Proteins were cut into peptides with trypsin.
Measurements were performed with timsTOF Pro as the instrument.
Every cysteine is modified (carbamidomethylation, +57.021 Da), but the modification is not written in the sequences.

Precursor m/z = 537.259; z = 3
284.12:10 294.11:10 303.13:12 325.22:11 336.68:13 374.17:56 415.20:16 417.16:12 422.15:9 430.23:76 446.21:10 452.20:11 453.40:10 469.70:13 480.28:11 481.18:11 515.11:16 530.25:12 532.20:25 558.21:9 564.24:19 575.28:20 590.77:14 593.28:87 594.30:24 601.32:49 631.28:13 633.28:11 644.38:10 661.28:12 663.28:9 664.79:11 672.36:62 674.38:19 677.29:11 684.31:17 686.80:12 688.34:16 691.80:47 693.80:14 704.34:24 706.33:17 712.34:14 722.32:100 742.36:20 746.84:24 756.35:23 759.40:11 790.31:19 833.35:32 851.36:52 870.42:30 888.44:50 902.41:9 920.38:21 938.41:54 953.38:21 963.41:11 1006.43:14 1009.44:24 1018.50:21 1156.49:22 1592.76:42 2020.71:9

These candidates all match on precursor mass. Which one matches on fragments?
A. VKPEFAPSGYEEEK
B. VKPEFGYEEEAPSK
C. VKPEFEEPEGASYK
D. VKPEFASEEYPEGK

Answer D: VKPEFASEEYPEGK. The counts of b and y ions that match are 7 for A, 3 for B, 3 for C and 14 for D.

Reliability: confident, 99%
Peak identities:
430.23: y4+
593.28: y5+
722.32: y6+
851.36: y7+
938.41: y8+
469.70: y8++
1009.44: y9+
1156.49: y10+
691.80: y12++
325.22: b3+
601.32: b5+
672.36: b6+
336.68: b6++
759.40: b7+
888.44: b8+
590.77: b10++
575.28: y5-H2O+
833.35: y7-H2O+
920.38: y8-H2O+
746.84: y13-H2O++
742.36: b7-NH3+
870.42: b8-H2O+
284.12: int PEG
374.17: int PEF
417.16: int ASEE
422.15: int EEY
661.28: int PEFASE